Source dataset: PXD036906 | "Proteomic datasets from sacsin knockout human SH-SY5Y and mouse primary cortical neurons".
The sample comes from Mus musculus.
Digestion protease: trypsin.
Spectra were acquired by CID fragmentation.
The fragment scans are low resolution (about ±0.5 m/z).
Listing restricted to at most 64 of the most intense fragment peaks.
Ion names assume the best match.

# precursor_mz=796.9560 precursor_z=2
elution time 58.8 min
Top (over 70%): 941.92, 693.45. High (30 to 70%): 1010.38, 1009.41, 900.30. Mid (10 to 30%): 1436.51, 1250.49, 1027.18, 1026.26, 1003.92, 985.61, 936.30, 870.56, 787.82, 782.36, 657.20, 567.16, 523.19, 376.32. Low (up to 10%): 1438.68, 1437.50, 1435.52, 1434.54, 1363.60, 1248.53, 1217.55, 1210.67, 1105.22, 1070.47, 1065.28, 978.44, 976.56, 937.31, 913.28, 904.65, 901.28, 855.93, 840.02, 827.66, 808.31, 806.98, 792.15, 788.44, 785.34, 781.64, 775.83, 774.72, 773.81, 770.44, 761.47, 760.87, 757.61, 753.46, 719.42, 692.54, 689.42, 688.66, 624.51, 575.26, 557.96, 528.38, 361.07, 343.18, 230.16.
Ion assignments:
376.32: y1
523.19: y2
693.45: y4
808.31: y5
936.30: y6
1250.49: y9
343.18: b1
657.20: b4
785.34: b5
900.30: b6
1070.47: b8
1217.55: b9
787.82: precursor-H2O 2+
901.28: b6 13C
937.31: y6 13C
Best match: [TMT6plex]-LGQEQDGIFK[TMT6plex]
Reliability: confident, 99%
Molecular formula: C66[13C]8H119N15[15N]2O21
Mass error: -0.1 ppm
Share of listed intensity explained: 33%
Source protein: Neuroblastoma amplified sequence (Nbas, E9Q411)
Protein positions: 313-322
Organism: Mus musculus